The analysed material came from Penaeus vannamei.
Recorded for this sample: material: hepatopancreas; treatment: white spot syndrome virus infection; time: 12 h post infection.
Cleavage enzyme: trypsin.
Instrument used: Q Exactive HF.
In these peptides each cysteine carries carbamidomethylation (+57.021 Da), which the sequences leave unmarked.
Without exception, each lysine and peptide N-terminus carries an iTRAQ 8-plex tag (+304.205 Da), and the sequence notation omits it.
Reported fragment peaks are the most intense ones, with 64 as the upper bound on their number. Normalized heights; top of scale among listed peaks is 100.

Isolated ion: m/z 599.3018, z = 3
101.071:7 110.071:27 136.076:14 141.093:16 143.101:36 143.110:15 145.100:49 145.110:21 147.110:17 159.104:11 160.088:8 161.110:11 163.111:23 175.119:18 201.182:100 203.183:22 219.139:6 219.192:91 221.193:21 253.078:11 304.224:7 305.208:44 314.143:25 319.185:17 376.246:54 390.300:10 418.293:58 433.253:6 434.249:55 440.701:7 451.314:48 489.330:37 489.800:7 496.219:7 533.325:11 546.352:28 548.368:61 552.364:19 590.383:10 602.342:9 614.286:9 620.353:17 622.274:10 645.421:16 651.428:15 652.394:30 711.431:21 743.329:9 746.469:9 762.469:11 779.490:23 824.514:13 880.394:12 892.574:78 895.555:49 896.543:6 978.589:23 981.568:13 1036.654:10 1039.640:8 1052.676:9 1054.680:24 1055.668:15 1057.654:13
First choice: EVSPAQHEEFYR
Match probability: 0.90
PTMs: only the fixed ones
Precursor mass error: -0.4 ppm
Bond coverage: 7 of 11
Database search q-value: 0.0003
Protein match: Heat shock protein 75 kDa, mitochondrial (C7M84_011734, A0A3R7QK32)
Position in protein: 292-303
Protein's organism: Penaeus vannamei
Precursor neutral mass: 1794.884 Da
Labelled peaks:
101.071 7 immonium Q
110.071 27 immonium H
136.076 14 immonium Y
141.093 16 ?
143.101 36 ?
143.110 15 ?
145.100 49 ?
145.110 21 ?
147.110 17 ?
159.104 11 ?
160.088 8 ?
161.110 11 ?
163.111 23 ?
175.119 18 y1
201.182 100 ?
203.183 22 ?
219.139 6 ?
219.192 91 ?
221.193 21 ?
253.078 11 ?
304.224 7 ?
305.208 44 ?
314.143 25 ?
319.185 17 ?
376.246 54 ?
390.300 10 ?
418.293 58 ?
433.253 6 ?
434.249 55 b1
440.701 7 y6++
451.314 48 ?
489.330 37 ?
489.800 7 ?
496.219 7 y7-NH3++
533.325 11 b2
546.352 28 ?
548.368 61 ?
552.364 19 ?
590.383 10 ?
602.342 9 b3-H2O
614.286 9 y4
620.353 17 b3
622.274 10 ?
645.421 16 ?
651.428 15 ?
652.394 30 ?
711.431 21 ?
743.329 9 y5
746.469 9 ?
762.469 11 ?
779.490 23 ?
824.514 13 ?
880.394 12 y6
892.574 78 ?
895.555 49 ?
896.543 6 ?
978.589 23 ?
981.568 13 ?
1036.654 10 ?
1039.640 8 ?
1052.676 9 ?
1054.680 24 ?
1055.668 15 ?
1057.654 13 ?